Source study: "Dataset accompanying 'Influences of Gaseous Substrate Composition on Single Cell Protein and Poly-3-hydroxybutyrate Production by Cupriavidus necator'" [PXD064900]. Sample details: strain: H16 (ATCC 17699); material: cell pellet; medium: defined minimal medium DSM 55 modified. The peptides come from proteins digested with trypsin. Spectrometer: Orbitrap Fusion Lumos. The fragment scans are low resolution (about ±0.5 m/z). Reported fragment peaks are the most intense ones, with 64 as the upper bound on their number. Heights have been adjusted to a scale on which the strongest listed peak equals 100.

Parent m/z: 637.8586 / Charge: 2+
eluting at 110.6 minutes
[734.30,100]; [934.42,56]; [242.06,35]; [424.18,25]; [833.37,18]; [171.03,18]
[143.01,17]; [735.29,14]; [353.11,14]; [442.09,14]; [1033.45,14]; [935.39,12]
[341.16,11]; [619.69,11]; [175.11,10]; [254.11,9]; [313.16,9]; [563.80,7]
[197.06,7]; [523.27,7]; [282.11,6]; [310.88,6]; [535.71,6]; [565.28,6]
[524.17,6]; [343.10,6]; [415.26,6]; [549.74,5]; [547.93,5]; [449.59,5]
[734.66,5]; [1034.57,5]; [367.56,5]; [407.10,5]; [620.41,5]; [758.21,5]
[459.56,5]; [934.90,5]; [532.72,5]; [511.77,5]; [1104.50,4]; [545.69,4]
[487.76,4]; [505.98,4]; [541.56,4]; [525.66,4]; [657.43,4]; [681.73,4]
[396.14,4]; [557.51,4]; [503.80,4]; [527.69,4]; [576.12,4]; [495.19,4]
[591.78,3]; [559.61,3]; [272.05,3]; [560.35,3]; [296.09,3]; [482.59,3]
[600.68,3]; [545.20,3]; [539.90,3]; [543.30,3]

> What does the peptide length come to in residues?
Its length is 12 residues.

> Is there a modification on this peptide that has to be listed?
The answer is no.

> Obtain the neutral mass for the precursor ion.
1273.703 Da; that is (m/z − 1.00728) times 2.

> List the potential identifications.
GLAVTVPVFTDR, high

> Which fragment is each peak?
143.01 (a2); 171.03 (b2); 175.11 (y1); 242.06 (b3); 272.05 (y2-H2O); 313.16 (a4); 341.16 (b4); 424.18 (b5-H2O); 442.09 (b5); 523.27 (b6-H2O); 734.30 (y6); 833.37 (y7); 934.42 (y8); 1033.45 (y9); 1034.57 (y9 13C); 1104.50 (y10)

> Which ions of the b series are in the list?
b2, b3, b4 and b5.

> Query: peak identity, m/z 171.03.
At m/z 171.03 the ion is b2, which denotes the first 2 residues (GL), charge 1+.

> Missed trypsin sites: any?
There are none.